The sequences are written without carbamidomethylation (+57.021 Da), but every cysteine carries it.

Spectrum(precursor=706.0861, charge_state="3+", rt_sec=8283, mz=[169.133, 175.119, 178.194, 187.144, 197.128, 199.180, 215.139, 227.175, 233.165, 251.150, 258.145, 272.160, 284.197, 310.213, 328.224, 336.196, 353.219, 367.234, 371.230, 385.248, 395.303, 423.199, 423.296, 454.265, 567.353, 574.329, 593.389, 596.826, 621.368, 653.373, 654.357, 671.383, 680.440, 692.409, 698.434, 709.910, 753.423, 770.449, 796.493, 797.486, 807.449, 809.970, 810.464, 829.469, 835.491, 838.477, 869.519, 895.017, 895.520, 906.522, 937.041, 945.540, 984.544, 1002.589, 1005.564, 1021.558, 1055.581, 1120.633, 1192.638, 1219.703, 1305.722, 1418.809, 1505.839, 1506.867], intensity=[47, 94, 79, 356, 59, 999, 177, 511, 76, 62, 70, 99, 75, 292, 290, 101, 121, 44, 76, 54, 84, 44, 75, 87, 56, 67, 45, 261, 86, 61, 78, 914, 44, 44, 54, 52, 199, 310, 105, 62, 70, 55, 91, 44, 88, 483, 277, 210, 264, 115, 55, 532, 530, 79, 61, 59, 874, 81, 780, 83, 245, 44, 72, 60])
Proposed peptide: LLTLGLSLLHADVVPNATIR (prob. 99%)
Modifications: none
Calculated mass: 2115.2416 Da
Bonds covered: 15 of 19
Measured neutral mass: 2115.236 Da
Order not shown by the fragments: N16-I19
Annotation: 169.133 [internal VP-CO]; 175.119 [y1+]; 187.144 [internal LT-CO]; 197.128 [internal VP]; 199.180 [a2+]; 215.139 [internal LT]; 227.175 [b2+]; 251.150 [internal LH]; 258.145 [internal GLS]; 272.160 [internal TLG]; 284.197 [internal LGL]; 310.213 [b3-H2O+]; 328.224 [b3+]; 336.196 [y6++]; 371.230 [internal LGLS]; 423.199 [internal HADV]; 423.296 [b4-H2O+]; 574.329 [y5+]; 596.826 [y11++]; 653.373 [y12++]; 654.357 [y6-NH3+]; 671.383 [y6+]; 680.440 [b7-H2O+]; 709.910 [y13++]; 753.423 [y14++]; 770.449 [y7+]; 809.970 [y15++]; 829.469 [y16-H2O++]; 838.477 [y16++]; 869.519 [y8+]; 895.017 [y17++]; 895.520 [y17++ isotope]; 906.522 [b18-NH3++]; 945.540 [y18++]; 984.544 [y9+]; 1055.581 [y10+]; 1192.638 [y11+]; 1305.722 [y12+]; 1418.809 [y13+]; 1505.839 [y14+]

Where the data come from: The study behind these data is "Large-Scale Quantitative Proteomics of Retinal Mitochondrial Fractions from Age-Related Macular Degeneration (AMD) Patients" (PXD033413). Sampled organism(s): Homo sapiens. Conditions of this sample: material: retinal pigment epithelium, organelle-enriched fraction; clinical group: no AMD (Minnesota Grading System stage 1). Peptides were generated by digestion with trypsin. Spectra from Orbitrap Fusion Lumos.